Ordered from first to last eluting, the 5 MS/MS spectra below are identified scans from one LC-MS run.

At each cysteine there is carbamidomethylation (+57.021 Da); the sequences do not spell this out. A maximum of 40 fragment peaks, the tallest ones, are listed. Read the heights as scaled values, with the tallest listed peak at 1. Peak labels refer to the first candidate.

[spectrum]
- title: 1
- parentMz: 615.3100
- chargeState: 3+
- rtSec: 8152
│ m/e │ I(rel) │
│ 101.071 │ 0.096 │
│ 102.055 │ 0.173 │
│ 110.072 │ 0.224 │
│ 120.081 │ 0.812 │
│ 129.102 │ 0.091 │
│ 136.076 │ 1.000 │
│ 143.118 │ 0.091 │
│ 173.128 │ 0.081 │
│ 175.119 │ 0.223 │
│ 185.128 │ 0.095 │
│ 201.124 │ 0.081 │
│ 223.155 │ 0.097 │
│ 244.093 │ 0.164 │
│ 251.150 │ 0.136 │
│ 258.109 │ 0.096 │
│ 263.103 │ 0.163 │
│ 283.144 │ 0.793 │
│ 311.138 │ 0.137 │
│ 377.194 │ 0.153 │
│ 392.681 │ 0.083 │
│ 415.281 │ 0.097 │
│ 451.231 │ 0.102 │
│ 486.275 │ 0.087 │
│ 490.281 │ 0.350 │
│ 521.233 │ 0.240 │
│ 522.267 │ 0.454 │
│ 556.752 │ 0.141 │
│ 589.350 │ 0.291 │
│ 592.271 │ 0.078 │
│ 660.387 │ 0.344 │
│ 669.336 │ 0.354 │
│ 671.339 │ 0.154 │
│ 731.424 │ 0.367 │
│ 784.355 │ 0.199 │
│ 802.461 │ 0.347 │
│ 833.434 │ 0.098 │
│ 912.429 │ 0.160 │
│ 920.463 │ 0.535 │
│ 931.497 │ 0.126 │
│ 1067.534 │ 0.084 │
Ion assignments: y1+ 175.12, y3+ 377.19, y4+ 490.28, y5+ 589.35, y6+ 660.39, y7+ 731.42, y8+ 802.46, y9+ 931.50, b2+ 251.15, b4+ 451.23, b5+ 522.27, b6+ 669.34, b7+ 784.36, b7++ 392.68, b8+ 912.43, b9++ 521.23, b10++ 556.75, b11++ 592.27, a2+ 223.16, internal DQ 244.09, internal QE 258.11, internal FD 263.10, immonium Q 101.07, immonium E 102.06, immonium H 110.07, immonium F 120.08
Top candidate: HIEAAFDQEAAAVLMAR as its M+1 isotope (high, 90%)
Share of listed intensity explained: 64%; Protein: Protein transport protein Sec23B (SEC23B, Q15437)

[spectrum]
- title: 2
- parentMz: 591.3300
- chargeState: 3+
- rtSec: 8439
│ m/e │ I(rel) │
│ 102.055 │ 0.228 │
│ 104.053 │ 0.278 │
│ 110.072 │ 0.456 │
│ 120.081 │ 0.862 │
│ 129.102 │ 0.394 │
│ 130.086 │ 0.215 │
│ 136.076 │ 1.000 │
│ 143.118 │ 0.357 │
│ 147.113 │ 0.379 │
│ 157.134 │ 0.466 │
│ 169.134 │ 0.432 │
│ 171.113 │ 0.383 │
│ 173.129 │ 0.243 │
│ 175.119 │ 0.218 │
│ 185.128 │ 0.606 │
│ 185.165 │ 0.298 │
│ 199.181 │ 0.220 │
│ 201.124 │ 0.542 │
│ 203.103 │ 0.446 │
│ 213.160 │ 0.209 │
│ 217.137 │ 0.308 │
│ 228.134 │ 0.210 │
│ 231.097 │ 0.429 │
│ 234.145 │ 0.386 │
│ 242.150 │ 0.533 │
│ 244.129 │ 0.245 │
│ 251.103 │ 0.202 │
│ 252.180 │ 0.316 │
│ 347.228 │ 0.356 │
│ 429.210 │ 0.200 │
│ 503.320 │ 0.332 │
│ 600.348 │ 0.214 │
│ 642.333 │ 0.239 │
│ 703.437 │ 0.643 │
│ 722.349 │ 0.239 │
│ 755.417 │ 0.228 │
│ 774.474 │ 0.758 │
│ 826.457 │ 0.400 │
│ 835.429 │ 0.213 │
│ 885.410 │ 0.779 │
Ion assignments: y1+ 147.11, y2+ 234.15, y3+ 347.23, y5+ 503.32, y7+ 703.44, y8+ 774.47, b2+ 185.13, b3+ 242.15, b7+ 722.35, b8+ 885.41, y1-H2O+ 129.10, y1-NH3+ 130.09, a2+ 157.13, internal LS-CO 173.13, internal VL-CO 185.17, internal LS 201.12, internal VL 213.16, internal SGV 244.13, immonium H 110.07, immonium Y 136.08
Top candidate: LAGHDIN(+0.98)YLALSGVLSK (high, 85%)
Share of listed intensity explained: 59%; Protein: Alpha-methylacyl-CoA racemase (AMACR, Q9UHK6)

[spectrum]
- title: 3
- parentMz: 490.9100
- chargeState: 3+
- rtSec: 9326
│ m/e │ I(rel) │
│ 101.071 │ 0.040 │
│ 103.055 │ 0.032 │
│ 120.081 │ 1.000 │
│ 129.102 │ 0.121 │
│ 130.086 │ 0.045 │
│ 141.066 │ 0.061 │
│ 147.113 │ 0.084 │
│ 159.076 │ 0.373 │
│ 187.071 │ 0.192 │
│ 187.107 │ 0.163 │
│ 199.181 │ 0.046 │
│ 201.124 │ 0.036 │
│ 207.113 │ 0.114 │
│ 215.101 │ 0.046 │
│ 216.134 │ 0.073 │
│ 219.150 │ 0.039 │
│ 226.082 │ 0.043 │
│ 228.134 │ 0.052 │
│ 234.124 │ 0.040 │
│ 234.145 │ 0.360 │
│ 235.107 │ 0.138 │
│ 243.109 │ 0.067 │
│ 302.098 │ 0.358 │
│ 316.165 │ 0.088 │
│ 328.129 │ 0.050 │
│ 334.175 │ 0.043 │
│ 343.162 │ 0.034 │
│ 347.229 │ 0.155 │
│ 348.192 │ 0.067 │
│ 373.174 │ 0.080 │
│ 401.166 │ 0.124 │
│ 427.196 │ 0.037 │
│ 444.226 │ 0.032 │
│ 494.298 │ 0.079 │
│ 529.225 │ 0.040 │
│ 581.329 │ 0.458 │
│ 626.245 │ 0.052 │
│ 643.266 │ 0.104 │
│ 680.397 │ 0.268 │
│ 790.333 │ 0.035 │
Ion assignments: y1+ 147.11, y2+ 234.15, y3+ 347.23, y4+ 494.30, y5+ 581.33, y6+ 680.40, b2+ 187.07, b3+ 302.10, b4+ 401.17, b5+ 529.23, b6+ 643.27, b7+ 790.33, y1-H2O+ 129.10, y1-NH3+ 130.09, y2-H2O+ 216.13, b6-NH3+ 626.25, a2+ 159.08, a4+ 373.17, internal VS 187.11, internal IS 201.12, internal SF-CO 207.11, internal DV 215.10, internal VQ 228.13, internal SF 235.11, internal QN 243.11, internal FVS-H2O 316.17, internal FVS 334.18, internal DVQ 343.16, internal SFI 348.19, immonium Q 101.07, immonium F 120.08
Top candidate: DADVQNFVSFISK as its M+1 isotope (high, 85%)
Share of listed intensity explained: 93%; Protein: Enoyl-CoA delta isomerase 1, mitochondrial (ECI1, P42126)

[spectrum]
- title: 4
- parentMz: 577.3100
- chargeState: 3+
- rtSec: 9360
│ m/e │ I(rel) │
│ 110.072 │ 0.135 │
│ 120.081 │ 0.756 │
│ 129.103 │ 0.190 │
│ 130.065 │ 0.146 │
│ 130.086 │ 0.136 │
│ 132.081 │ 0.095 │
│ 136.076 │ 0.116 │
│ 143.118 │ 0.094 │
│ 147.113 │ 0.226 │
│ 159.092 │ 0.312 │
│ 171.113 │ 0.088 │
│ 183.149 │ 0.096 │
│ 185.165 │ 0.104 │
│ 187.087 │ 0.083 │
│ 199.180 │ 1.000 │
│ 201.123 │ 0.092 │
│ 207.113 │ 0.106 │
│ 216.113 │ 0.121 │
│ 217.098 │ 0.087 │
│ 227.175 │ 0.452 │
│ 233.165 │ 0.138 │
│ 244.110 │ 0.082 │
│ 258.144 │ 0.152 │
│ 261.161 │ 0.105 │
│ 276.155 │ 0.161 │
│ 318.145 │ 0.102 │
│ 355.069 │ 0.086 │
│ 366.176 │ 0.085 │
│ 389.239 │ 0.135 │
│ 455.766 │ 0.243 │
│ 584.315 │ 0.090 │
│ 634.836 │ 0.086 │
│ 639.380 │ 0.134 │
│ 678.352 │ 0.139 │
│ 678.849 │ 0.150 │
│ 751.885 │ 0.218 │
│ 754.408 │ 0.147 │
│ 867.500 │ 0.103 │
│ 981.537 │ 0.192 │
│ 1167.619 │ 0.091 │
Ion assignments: y1+ 147.11, y2+ 276.16, y3+ 389.24, y5+ 639.38, y6+ 754.41, y7+ 867.50, y8+ 981.54, y9+ 1167.62, y9++ 584.32, y10++ 634.84, y11++ 678.35, y12++ 751.89, b2+ 227.18, y1-H2O+ 129.10, y1-NH3+ 130.09, y2-H2O+ 258.14, a2+ 199.18, internal LF-CO 233.17, internal LF 261.16, internal LDH 366.18, immonium H 110.07, immonium F 120.08, immonium W 159.09, y11++ isotope 678.85
Top candidate: ILFSTWNLDHIIEK as its M+1 isotope (high, 90%)
Share of listed intensity explained: 75%; Protein: DNA fragmentation factor subunit beta (DFFB, O76075)

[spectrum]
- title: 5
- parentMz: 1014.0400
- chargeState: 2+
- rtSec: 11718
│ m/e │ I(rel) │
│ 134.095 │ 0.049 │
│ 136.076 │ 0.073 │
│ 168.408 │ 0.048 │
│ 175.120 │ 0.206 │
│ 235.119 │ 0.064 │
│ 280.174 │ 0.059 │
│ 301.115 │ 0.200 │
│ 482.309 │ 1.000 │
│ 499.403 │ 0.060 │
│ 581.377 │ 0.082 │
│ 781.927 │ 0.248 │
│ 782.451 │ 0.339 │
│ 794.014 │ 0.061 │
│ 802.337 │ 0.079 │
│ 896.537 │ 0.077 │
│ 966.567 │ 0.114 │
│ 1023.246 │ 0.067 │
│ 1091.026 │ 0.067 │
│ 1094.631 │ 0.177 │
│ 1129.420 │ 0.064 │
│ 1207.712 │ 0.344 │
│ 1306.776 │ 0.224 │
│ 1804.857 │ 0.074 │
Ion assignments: y1+ 175.12, y4+ 482.31, y5+ 581.38, y7+ 782.45, y9+ 966.57, y10+ 1094.63, y11+ 1207.71, y12+ 1306.78, b3+ 301.12, b8-NH3+ 802.34, immonium Y 136.08
Top candidate: ANDYANAVLQALSNVPPLR as its M+1 isotope (high, 90%)
Share of listed intensity explained: 75%; Protein: Ubiquitin carboxyl-terminal hydrolase 39 (USP39, Q53GS9)

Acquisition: Sample species: Homo sapiens. Recorded for this sample: material: prostate tissue, formalin-fixed paraffin-embedded; method: Super-SILAC spike-in standard, SAX fractionation, Q Exactive; extract: whole cell protein extract, FASP digest. The peptides come from proteins digested with trypsin. The technique used to fragment the peptides was HCD.